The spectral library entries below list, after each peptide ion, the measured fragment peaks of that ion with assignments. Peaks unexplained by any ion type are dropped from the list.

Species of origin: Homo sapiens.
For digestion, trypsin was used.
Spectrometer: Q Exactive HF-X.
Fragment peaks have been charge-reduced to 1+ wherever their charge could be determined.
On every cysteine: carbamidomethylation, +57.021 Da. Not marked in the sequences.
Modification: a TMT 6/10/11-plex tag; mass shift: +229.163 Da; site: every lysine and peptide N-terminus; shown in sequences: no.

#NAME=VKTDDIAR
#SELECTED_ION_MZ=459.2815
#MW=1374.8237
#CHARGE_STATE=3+
# 质荷比, 相对强度, 归属
1017.598, 999, b5
1375.830, 837, parent
230.170, 813, intact tag
175.119, 619, y1
359.240, 308, y3
902.571, 151, b4
474.267, 143, y4
158.092, 129, y1-NH3
1130.682, 108, b6
329.238, 82, b1
229.130, 64, y2-NH3
112.087, 53, immonium R-NH3
343.752, 47, b2²⁺
END
Estimated confidence: near certain

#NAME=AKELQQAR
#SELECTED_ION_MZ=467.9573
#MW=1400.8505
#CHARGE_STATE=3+
# 质荷比, 相对强度, 归属
1401.857, 999, parent
175.119, 173, y1
1028.650, 172, b5
787.507, 172, b3
900.590, 145, b4
230.170, 117, intact tag
1156.708, 99, b6
1000.654, 69, a5
158.092, 54, y1-NH3
1128.714, 45, a6
759.512, 45, a3
101.071, 41, immonium Q
872.596, 36, a4
112.087, 34, immonium R-NH3
658.464, 28, b2
502.273, 25, y4
1101.658, 24, y7
246.156, 21, y2
374.214, 21, y3
229.129, 20, y2-NH3
301.207, 20, b1
744.399, 19, y6
273.212, 16, a1
630.469, 16, a2
1139.681, 14, b6-NH3
1210.719, 11, b7-NH3
END
Estimated confidence: near certain

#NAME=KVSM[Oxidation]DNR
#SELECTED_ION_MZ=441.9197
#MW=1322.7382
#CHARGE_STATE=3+
# 质荷比, 相对强度, 归属
971.592, 999, b5-CH4SO
289.162, 914, y2
175.119, 211, y1
230.170, 200, intact tag
272.136, 198, y2-NH3
658.501, 189, a2
559.432, 185, a1
745.533, 164, a3
773.528, 106, b3
587.427, 96, b1
112.087, 72, immonium R-NH3
686.496, 63, b2
1035.591, 50, b5
158.092, 47, y1-NH3
856.564, 45, b4-CH4SO
574.257, 30, y5-CH4SO
673.326, 28, y6-CH4SO
404.188, 22, y3
END
Estimated confidence: near certain